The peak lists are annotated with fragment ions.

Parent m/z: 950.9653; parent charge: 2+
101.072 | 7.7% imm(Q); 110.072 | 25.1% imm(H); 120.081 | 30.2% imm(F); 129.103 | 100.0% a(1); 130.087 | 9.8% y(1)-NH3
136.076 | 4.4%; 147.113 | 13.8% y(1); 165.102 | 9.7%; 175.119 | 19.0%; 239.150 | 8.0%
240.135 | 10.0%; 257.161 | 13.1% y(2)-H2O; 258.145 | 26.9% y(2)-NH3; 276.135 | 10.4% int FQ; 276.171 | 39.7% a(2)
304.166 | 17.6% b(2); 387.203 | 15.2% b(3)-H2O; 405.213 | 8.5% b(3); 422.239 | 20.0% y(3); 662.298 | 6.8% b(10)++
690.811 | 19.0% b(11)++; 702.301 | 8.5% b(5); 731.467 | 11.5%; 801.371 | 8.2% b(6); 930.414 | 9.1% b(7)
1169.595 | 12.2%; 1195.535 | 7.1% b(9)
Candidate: (cam)-VFTC(cam)HVEHQQGVFQK
Probability: 75%
Other possibilities: nothing close

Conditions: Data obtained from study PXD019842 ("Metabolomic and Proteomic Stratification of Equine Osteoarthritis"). Taxon: Equus caballus. Experimental condition: material: synovial fluid; extract: native (no depletion). The digestion used trypsin. Spectrometer: Q Exactive.